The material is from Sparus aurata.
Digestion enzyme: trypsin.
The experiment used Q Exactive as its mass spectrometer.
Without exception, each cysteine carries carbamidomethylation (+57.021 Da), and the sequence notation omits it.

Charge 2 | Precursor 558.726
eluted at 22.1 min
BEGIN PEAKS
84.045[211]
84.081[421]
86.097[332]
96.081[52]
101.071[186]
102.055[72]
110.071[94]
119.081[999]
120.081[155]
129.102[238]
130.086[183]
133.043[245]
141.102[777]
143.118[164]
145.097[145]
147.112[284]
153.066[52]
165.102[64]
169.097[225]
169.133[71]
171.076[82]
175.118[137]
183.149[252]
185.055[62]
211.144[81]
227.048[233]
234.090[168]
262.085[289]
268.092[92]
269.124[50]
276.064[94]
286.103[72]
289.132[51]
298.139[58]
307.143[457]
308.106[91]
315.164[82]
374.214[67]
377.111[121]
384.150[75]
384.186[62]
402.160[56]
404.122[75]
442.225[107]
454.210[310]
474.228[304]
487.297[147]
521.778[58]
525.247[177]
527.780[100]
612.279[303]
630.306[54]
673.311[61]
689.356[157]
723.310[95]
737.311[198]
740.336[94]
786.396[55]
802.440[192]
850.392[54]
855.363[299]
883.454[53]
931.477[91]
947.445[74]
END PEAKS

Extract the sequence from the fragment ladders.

A neutral mass of 1115.437 Da follows from the precursor at m/z 558.726 with charge 2+.

The y series goes from the C-terminus, and its starting value is water plus a proton (19.018):
y1 147.112: +128.094 = K
y2 307.143: +160.031 = C(+57.02)
y3 454.210: +147.067 = F
y4 525.247: +71.037 = A
y5 612.279: +87.032 = S
y6 740.336: +128.057 = Q
y7 855.363: +115.027 = D
How far from the last y ion to MH+? 261.08 = maybe C(+57.02) + T, or M(+15.99) + N; order not shown

Reading the b ions from the N-terminus, with a proton (1.007) as the start:
b2 262.085: +261.078 = maybe C(+57.02) + T, or M(+15.99) + N; order not shown
b3 377.111: +115.026 = D

From these steps alone: [gap 261.078]DQSAFCK.

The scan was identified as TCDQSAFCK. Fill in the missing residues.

261.078 = TC[+57.0215] (calculated 261.078)
Its calculated mass is 1115.438 Da, and the precursor gives 1115.437.

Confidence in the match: firm
Fragment matches: 147.112 = y1 | 307.143 = y2 | 454.210 = y3 | 525.247 = y4 | 612.279 = y5 | 740.336 = y6 | 855.363 = y7 | 262.085 = b2 | 377.111 = b3 | 129.102 = y1-18 | 130.086 = y1-17 | 289.132 = y2-18 | 723.310 = y6-17 | 234.090 = a2 | 402.160 = internal-DQSA | 404.122 = internal-CDQ | 84.045 = immonium Q-17 | 84.081 = immonium K-17 | 101.071 = immonium Q | 120.081 = immonium F | 133.043 = immonium C(cam)